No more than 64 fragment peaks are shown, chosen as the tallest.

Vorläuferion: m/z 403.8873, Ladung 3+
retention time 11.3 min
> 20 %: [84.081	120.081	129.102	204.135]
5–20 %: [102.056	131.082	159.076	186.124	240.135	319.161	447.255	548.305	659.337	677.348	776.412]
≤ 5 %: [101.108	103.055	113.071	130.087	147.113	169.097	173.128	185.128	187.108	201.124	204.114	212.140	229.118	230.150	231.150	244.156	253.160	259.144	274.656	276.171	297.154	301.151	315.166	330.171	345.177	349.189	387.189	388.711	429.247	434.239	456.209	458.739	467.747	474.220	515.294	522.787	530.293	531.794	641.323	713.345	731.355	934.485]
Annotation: 84.081 K-17 immonium, 101.108 K immonium, 102.056 E immonium, 120.081 F immonium, 129.102 y1-18, 130.087 y1-17, 131.082 int GT-28, 147.113 y1, 159.076 int GT, 173.128 int TV-28, 186.124 y2-18, 187.108 y2-17, 201.124 int TV, 204.135 y2, 212.140 int TK-18, 229.118 int VE, 230.150 int TK, 259.144 b2-17, 274.656 y5^2, 276.171 b2, 301.151 y3-18, 319.161 y3, 330.171 y6-18^2, 345.177 int TKD, 387.189 int GTVE, 388.711 y7^2, 429.247 y4-18, 434.239 b4, 447.255 y4, 458.739 y9-18^2, 467.747 y9^2, 474.220 int ETKD, 515.294 b5-18, 522.787 y10-18^2, 530.293 y5-18, 531.794 y10^2, 548.305 y5, 659.337 y6-18, 677.348 y6, 776.412 y7, 934.485 y9
Ranking: {"FKGTVETKDGK": 0.99}
Modifications: none; Explained intensity: 91%; Bond coverage: 9 of 10; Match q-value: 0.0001; Species: Dreissena polymorpha; Residues whose order the peaks leave open: G3-T4

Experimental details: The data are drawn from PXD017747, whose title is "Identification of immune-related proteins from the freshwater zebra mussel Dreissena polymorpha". The biological material was derived from Dreissena polymorpha. Digestion protease: trypsin. The data come from Q Exactive HF.